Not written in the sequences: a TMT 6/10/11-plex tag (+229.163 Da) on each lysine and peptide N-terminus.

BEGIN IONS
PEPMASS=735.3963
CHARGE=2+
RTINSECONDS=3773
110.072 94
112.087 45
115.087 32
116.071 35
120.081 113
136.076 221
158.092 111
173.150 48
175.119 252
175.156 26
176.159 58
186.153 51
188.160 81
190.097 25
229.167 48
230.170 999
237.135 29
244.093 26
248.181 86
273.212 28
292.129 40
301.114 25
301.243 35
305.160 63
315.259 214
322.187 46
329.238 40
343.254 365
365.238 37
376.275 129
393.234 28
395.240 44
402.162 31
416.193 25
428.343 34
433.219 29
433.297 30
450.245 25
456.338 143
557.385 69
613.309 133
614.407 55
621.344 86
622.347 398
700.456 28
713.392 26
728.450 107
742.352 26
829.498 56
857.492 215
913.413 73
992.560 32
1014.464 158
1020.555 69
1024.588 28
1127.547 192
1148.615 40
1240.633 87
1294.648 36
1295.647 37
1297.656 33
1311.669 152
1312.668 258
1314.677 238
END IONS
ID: LITGNEYQFR - near certain
Modifications: only the fixed ones
Calculated mass: 1468.7877 Da
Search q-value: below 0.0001
From protein: Titin (TTN, A0A5F5PKC5)
Observed mass: 1468.778 Da
Peaks accounted for: 112.087 imm R-17 | 120.081 imm F | 136.076 imm Y | 158.092 y1-17 | 175.119 y1 | 230.170 intact tag | 244.093 internal NE | 292.129 internal YQ | 301.114 internal GNE | 305.160 y2-17 | 315.259 a1 | 322.187 y2 | 343.254 b1 | 402.162 internal TGNE | 428.343 a2 | 433.219 y3-17 | 450.245 y3 | 456.338 b2 | 557.385 b3 | 613.309 y4 | 614.407 b4 | 700.456 a5 | 728.450 b5 | 742.352 y5 | 829.498 a6 | 857.492 b6 | 913.413 y7 | 992.560 a7 | 1014.464 y8 | 1020.555 b7 | 1127.547 y9 | 1148.615 b8

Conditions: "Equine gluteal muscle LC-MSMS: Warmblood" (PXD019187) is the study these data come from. The biological material was derived from Equus caballus. Conditions of this sample: strain: Warmblood; material: gluteus medius muscle; mixed groups: myofibrillar myopathy and control horses in one TMT10 set; extract: RIPA buffer protein extract, tryptic peptides. Digestion of the proteins employed trypsin. The mass spectrometer was Q Exactive HF.